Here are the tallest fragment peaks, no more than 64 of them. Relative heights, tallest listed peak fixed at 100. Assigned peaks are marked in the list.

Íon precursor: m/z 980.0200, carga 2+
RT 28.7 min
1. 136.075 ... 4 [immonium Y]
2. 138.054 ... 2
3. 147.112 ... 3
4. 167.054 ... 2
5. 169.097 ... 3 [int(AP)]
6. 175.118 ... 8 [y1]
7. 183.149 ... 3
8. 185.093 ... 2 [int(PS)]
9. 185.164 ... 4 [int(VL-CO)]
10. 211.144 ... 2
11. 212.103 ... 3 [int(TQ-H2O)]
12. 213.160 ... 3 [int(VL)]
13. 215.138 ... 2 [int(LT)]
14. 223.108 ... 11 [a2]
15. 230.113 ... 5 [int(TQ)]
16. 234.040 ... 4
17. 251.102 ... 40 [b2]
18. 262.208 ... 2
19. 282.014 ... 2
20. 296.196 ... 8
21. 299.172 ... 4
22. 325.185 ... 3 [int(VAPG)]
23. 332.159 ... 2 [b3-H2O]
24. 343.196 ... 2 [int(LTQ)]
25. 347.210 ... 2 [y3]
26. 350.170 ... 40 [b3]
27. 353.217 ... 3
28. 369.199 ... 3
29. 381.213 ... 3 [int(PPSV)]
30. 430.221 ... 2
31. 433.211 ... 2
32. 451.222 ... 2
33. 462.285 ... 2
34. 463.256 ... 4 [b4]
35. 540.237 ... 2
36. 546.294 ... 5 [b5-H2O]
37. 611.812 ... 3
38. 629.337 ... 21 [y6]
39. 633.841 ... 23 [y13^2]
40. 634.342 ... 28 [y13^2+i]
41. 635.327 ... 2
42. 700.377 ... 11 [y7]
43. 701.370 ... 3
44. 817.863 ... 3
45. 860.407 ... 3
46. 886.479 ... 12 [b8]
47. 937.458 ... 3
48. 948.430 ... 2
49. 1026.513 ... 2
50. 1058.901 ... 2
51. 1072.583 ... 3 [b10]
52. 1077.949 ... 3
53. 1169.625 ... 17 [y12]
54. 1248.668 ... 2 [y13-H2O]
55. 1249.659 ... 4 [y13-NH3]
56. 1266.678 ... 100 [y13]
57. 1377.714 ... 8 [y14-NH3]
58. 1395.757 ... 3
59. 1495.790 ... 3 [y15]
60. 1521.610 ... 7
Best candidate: SYVLTQPPSVSVAPGQTAR via the M+1 peak [highly likely, 90%]
Modifications: none
Calculated monoisotopic mass: 1957.0269 Da
Matched intensity: 82%
Protein: Immunoglobulin lambda variable 3-21 (IGLV3-21, P80748)
Taxon: Homo sapiens
Measured neutral mass: 1958.025 Da (M+1 peak)

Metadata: Origin (species): Homo sapiens. Sample conditions: material: lung tissue; clinical group: adjacent non-tumor lung; method: label-free LC-MS/MS, Q Exactive, basic reversed-phase fractionation; fraction: bRPLC fraction 11. The method of fragmentation was HCD.